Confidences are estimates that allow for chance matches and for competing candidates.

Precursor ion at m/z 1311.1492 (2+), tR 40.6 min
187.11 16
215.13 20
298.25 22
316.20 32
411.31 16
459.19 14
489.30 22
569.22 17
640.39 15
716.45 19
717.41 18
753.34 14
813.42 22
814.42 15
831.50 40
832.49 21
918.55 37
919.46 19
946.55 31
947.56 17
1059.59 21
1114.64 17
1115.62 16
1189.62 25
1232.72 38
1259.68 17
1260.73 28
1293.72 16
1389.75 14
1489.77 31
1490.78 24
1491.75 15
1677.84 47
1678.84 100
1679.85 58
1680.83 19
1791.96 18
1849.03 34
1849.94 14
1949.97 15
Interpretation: TLTIEDTGIGMTEAELDDNLGTIAK (90%)
Modifications: none
Chemical formula: C110H185N27O44S
Share of listed intensity explained: 46%
Peak assignments: a2 = 187.11, b2 = 215.13, b3-H2O = 298.25, b3 = 316.20, b4-H2O = 411.31, y5 = 489.30, y7 = 716.45, b8-H2O = 813.42, y8 = 831.50, y8 isotope = 832.49, y9 = 946.55, y9 isotope = 947.56, y10 = 1059.59, b11-H2O = 1114.64, y12 = 1259.68, y24 2+ = 1260.73, y14 = 1489.77, y14 isotope = 1490.78, y16 = 1677.84

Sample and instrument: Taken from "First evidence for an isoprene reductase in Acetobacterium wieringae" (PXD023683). Sample conditions: organism: enrichment culture (Acetobacterium wieringae and Comamonas sp.); material: cells; medium: H2/bicarbonate minimal medium; treatment: no isoprene; time: 10 days. For digestion, trypsin was used. Fragment spectra were generated by HCD and measured on Orbitrap Fusion Lumos. Fragments were measured at unit resolution, so match them within 0.5 m/z.